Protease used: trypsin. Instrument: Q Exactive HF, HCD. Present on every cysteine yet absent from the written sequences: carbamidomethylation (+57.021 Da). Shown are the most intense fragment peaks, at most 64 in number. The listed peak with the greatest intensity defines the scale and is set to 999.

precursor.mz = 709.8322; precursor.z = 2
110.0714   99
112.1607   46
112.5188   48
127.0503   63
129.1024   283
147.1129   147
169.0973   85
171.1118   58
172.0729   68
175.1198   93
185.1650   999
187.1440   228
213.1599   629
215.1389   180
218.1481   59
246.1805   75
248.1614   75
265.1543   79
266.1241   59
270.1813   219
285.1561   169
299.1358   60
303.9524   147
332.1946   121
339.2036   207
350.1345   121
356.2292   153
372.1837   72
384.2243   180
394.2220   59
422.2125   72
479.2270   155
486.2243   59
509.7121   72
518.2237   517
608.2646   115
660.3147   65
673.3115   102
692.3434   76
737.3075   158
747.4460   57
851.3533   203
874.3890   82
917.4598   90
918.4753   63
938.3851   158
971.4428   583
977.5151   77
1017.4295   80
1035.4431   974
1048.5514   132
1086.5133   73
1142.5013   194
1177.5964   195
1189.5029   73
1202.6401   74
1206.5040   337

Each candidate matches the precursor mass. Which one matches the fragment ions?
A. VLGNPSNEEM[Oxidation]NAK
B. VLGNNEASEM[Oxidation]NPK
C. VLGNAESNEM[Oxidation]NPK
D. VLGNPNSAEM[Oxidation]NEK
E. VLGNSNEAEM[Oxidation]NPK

A (VLGNPSNEEM[Oxidation]NAK). Per candidate, the matched b and y ions number 14 for A, 7 for B, 7 for C, 9 for D and 7 for E.

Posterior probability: 0.99
Annotated peaks: 129.1024 = y1-H2O | 147.1129 = y1 | 171.1118 = int LG | 172.0729 = int GN | 185.1650 = a2 | 213.1599 = b2 | 218.1481 = y2 | 270.1813 = b3 | 285.1561 = int LGN | 299.1358 = int NPS | 332.1946 = y3 | 356.2292 = a4 | 384.2243 = b4 | 479.2270 = y4 | 486.2243 = y9-CH4SO(2+) | 509.7121 = y9-NH3(2+) | 518.2237 = y9(2+) | 608.2646 = y5 | 673.3115 = y6-CH4SO | 737.3075 = y6 | 851.3533 = y7 | 874.3890 = y8-CH4SO | 938.3851 = y8 | 971.4428 = y9-CH4SO | 1017.4295 = y9-H2O | 1035.4431 = y9 | 1142.5013 = y11-CH4SO | 1206.5040 = y11